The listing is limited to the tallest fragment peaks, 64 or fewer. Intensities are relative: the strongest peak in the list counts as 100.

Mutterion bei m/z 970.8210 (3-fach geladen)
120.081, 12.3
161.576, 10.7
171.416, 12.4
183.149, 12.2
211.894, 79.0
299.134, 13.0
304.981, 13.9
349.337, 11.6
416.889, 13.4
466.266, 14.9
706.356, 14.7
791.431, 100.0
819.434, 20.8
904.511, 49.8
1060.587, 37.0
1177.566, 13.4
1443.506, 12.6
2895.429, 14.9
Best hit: LPSNFFIWATMNNADQGVLPLDTAFK
Match confidence: weak
Peak identities:
- 791.431: y7
- 904.511: y8
- 1060.587: y10
- 819.434: b7
- 466.266: y4
- 706.356: b6
- 299.134: int. PSN
- 120.081: Imm-F
- 183.149: a2

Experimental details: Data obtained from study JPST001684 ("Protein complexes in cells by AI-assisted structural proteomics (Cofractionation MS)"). Species sampled: Bacillus subtilis subsp. subtilis str. 168. Experimental condition: strain: 168. The digesting enzyme was trypsin. The experiment used Q Exactive as its mass spectrometer.